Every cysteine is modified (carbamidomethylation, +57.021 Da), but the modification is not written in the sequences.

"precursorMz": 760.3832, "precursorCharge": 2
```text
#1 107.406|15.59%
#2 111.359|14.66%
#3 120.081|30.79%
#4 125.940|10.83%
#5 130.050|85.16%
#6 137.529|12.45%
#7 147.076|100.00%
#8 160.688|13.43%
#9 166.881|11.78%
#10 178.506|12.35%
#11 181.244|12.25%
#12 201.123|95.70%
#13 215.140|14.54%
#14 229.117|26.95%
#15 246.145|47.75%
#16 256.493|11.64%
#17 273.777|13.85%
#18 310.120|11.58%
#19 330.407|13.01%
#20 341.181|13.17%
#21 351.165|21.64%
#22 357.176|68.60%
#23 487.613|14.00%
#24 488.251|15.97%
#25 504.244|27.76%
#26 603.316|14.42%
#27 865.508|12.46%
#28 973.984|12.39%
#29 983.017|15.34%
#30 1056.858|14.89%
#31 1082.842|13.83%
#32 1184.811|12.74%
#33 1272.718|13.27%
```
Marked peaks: 147.076 = y1 +Q, 246.145 = y2 +V, 229.117 = b2 +DI, 357.176 = b3 +Q, 504.244 = b4 +F, 603.316 = b5 +V, 130.050 = y1-NH3, 201.123 = a2, 120.081 = F immonium
ID: DIQFVEDNSLLVQ
Assignment confidence: 99%
Formula: C67H106N16O24 | Calculated monoisotopic mass: 1518.7566 Da | Mass error: -3.1 ppm | Explained intensity: 60% | Backbone bonds with an ion: 6 of 12 | Observed mass: 1518.752 Da | Specificity: one end was not made by the enzyme

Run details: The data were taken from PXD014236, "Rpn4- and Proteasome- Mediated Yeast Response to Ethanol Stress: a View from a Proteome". The biological source of the sample is Saccharomyces cerevisiae. Experimental condition: medium: YPD. Peptides were generated by digestion with trypsin. Spectra were acquired on Q Exactive HF.